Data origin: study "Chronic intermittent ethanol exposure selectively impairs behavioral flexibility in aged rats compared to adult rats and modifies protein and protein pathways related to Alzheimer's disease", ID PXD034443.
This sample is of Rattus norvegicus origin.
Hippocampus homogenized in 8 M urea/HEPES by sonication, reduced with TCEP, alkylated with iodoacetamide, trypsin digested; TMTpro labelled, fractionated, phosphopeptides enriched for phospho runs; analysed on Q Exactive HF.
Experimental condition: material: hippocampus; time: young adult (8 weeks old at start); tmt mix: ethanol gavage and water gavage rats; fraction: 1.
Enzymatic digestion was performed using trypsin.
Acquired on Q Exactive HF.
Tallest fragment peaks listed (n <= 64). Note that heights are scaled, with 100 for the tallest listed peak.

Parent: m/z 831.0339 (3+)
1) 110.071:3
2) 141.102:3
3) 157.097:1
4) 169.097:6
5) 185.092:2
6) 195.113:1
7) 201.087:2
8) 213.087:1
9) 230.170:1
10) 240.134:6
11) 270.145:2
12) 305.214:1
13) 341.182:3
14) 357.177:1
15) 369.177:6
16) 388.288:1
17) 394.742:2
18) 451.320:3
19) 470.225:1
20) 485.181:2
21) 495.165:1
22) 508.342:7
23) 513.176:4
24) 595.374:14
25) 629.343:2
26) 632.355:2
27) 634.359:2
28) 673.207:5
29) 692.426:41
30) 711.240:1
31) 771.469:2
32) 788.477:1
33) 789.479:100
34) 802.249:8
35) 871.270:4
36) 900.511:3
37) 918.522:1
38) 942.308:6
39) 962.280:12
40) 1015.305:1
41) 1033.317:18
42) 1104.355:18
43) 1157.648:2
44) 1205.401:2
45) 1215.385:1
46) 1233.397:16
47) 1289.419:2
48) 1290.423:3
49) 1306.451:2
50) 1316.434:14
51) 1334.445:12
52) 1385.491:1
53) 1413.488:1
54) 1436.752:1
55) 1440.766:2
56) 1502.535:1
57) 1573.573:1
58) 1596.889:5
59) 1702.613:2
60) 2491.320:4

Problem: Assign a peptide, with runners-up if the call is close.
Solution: {"[+42.0106]-MDSHC[+57.0215]EC[+57.0215]AAETPAAEPPSGK[+304.2071]": "99%"}

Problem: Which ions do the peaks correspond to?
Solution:
immonium H	110.071
int PA-28	141.102
int PS-28	157.097
int PA	169.097
int PS	185.092
int PP	195.113
int AE	201.087
int PAA	240.134
int TPA	270.145
intact tag	305.214
int TPAA	341.182
int PAAE	369.177
y1	451.320
a4	485.181
b4-18	495.165
y2	508.342
b4	513.176
y3	595.374
b5	673.207
y4	692.426
y5-18	771.469
y5	789.479
b6	802.249
y6-18	900.511
y6	918.522
b7	962.280
b8-18	1015.305
b8	1033.317
b9	1104.355
y9	1157.648
a10	1205.401
b10-18	1215.385
b10	1233.397
a11	1306.451
b11-18	1316.434
b11	1334.445
b12-18	1413.488
y12-18	1440.766
b13	1502.535
b14	1573.573
b15	1702.613

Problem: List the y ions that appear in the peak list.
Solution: y1, y2, y3, y4, y5, y6 and y9.

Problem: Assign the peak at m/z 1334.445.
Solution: The peak at m/z 1334.445 is assigned to b11, which represents the first 11 residues (MDSHCECAAET), charge 1+.

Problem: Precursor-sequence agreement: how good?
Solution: Calc. m/z 831.0335, error +0.5 ppm.

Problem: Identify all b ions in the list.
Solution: b4, b5, b6, b7, b8, b9, b10, b11, b13, b14 and b15.